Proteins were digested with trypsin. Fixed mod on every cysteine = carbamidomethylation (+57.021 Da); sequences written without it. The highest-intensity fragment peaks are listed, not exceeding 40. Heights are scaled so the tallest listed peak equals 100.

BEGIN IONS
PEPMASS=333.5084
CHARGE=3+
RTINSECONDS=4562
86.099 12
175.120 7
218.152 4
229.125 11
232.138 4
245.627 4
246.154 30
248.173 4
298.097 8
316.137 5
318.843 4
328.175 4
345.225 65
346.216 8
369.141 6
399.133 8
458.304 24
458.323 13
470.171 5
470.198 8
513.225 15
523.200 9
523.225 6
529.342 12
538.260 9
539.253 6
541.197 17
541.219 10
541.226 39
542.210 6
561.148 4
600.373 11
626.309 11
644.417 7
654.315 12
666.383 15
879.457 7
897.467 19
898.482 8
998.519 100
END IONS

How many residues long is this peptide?
Number of residues: 9.

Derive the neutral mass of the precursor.
In daltons, 997.503, from (m/z − 1.00728) × 3.

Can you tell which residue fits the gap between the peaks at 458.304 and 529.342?
A difference of 71.038 is observed; it matches alanine (A), residue mass 71.037.

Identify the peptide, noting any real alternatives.
- TCHAAIVAR	99%

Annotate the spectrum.
y1 = 175.120 | y2 = 246.154 | y3 = 345.225 | y4 = 458.304 | y5 = 529.342 | y6 = 600.373 | y8 = 897.467 | b4 = 470.171 | b5 = 541.219 | b6 = 654.315 | y2-NH3 = 229.125 | b5-H2O = 523.200 | a6 = 626.309 | precursor = 998.519 | immonium L/I = 86.099

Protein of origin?
Phosphoenolpyruvate synthase (ppsA, P56070, Helicobacter pylori), residues 428 to 436.

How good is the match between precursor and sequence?
The calculated m/z equals 333.5115; accordingly, the error equals -9.4 ppm.